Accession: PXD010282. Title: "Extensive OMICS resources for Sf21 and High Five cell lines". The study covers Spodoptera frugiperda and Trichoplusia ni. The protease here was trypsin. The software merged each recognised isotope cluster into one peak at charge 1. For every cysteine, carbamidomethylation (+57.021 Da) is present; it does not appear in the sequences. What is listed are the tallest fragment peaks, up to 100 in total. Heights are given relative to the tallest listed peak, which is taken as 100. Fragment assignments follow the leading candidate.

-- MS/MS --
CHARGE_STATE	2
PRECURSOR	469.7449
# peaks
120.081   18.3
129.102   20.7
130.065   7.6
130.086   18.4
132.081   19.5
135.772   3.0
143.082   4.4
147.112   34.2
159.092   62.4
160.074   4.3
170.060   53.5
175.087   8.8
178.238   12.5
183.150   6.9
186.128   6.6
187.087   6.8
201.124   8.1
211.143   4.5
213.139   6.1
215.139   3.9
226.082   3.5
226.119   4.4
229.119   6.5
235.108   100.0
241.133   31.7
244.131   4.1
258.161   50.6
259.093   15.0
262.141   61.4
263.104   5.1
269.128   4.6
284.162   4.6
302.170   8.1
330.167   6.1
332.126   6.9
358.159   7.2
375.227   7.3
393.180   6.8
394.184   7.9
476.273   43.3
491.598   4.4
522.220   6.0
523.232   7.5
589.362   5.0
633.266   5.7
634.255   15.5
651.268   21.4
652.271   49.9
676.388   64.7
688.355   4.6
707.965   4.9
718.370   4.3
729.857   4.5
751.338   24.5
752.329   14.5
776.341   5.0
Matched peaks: 147.11: y1 +K; 262.14: y2 +D; 375.23: y3 +I; 476.27: y4 +T; 589.36: y5 +I; 676.39: y6 +S; 263.10: b2 +DF; 129.10: y1-H2O; 130.09: y1-NH3; 244.13: y2-H2O; 332.13: b3-H2O; 235.11: a2; 284.16: SIT-H2O internal; 302.17: SIT internal; 330.17: TID internal; 120.08: Imm-F
Peptide candidates:
* DFSITIDK, probability 99%
PTMs: none | Molecular formula: C42H67N9O15 | Theoretical neutral mass: 937.4757 Da | Precursor error: -0.4 ppm | Backbone bonds with an ion: 6 of 7 | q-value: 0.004 | Observed mass: 937.475 Da | Residues whose order the peaks leave open: D1-F2